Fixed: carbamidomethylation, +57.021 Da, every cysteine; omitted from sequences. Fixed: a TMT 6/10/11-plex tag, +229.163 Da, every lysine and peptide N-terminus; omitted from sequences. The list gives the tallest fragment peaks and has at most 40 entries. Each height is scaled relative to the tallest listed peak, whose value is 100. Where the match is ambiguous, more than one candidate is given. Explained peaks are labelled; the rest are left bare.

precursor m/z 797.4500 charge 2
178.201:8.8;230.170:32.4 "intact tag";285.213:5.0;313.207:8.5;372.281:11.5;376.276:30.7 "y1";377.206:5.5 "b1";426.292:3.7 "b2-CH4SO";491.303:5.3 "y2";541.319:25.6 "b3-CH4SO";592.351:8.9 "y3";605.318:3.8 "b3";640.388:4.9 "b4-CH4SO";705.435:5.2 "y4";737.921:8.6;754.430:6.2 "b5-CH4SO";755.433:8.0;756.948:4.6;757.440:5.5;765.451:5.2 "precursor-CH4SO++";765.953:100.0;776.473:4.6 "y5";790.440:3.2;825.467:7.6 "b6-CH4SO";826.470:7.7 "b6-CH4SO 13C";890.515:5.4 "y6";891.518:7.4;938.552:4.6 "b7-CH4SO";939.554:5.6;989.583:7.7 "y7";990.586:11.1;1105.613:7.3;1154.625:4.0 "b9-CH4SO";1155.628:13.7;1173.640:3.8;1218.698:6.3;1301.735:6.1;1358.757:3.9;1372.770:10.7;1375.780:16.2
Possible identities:
1. M[Oxidation]IDVNALTDK (confident, 99%)
Modifications: oxidation on M1
Formula: C63[13C]8H122N14[15N]2O22S
Error: +0.3 ppm
Explained intensity: 41%
Backbone bonds with an ion: 8 of 9
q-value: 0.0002
Protein: Xaa-Pro aminopeptidase 1 (Xpnpep1, Q6P1B1)
Position in protein: 571-580
Species: Mus musculus
Neutral mass: 1592.885 Da

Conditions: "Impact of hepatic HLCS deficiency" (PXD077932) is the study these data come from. Sample from Mus musculus. Sample conditions: run type: fraction series; material: liver; genotype: Hlcs floxed; time: 24 h fasted; tmt mix: eGFP-injected control and iCre-injected Hlcs liver knockout; fraction: 5. The digesting enzyme was trypsin. The peptide ions were fragmented by HCD; the mass spectrometer was Orbitrap Fusion Lumos.